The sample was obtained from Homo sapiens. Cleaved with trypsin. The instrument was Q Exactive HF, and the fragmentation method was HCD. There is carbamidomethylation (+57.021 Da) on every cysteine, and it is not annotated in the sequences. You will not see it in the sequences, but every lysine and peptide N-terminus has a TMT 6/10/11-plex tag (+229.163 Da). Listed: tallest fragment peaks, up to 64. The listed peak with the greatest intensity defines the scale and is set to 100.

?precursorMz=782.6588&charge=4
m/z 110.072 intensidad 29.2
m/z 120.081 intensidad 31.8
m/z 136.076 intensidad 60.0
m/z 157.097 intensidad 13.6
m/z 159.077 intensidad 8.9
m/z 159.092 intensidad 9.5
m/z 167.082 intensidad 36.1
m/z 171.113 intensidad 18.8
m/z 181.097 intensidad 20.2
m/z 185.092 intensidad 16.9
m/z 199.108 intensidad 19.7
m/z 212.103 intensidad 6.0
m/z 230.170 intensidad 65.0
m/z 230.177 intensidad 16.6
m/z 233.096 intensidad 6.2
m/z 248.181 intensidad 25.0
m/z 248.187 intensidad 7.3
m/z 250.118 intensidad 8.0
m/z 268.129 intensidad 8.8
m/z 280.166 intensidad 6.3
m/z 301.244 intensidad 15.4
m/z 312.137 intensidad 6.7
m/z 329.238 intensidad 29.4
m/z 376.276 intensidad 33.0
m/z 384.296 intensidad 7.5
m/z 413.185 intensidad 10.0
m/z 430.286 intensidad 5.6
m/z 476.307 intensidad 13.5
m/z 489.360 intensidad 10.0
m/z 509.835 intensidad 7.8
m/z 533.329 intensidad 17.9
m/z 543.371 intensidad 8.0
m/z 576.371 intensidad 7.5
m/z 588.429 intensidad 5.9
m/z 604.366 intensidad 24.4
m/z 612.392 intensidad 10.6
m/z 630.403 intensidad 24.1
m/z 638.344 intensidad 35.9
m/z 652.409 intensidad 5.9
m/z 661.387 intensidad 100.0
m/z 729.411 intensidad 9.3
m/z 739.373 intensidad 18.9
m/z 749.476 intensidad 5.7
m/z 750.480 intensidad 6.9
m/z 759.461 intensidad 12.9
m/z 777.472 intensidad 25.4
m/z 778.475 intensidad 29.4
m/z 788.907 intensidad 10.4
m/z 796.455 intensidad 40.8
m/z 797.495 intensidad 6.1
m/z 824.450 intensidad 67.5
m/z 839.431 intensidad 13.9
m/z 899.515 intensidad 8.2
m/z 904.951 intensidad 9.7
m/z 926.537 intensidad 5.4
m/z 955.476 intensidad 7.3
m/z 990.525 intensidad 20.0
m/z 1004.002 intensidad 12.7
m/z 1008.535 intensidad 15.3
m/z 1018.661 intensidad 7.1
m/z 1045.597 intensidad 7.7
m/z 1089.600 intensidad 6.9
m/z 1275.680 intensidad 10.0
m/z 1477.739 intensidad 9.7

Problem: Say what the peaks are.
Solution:
| m/z | ion |
|---|---|
| 376.276 | y(1) |
| 797.495 | y(4) |
| 926.537 | y(5) |
| 1089.600 | y(6) |
| 1275.680 | y(7) |
| 638.344 | y(7)(2+) |
| 1477.739 | y(9) |
| 739.373 | y(9)(2+) |
| 788.907 | y(10)(2+) |
| 839.431 | y(11)(2+) |
| 904.951 | y(12)(2+) |
| 955.476 | y(13)(2+) |
| 1004.002 | y(14)(2+) |
| 329.238 | b(1) |
| 476.307 | b(2) |
| 533.329 | b(3) |
| 604.366 | b(4) |
| 661.387 | b(5) |
| 824.450 | b(6) |
| 1008.535 | b(8) |
| 652.409 | y(3)-NH3 |
| 990.525 | b(8)-H2O |
| 301.244 | a(1) |
| 576.371 | a(4) |
| 796.455 | a(6) |
| 157.097 | internal-PS-CO |
| 167.082 | internal-PS-H2O |
| 171.113 | internal-PT-CO |
| 181.097 | internal-PT-H2O |
| 185.092 | internal-PS |
| 199.108 | internal-PT |
| 233.096 | internal-TM |
| 110.072 | H immonium |
| 120.081 | F immonium |
| 136.076 | Y immonium |
| 159.092 | W immonium |
| 230.170 | cleaved tag |

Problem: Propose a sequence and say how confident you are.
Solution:
#1 VFGAGYPSLPTMTVSDWYEQHRK	very high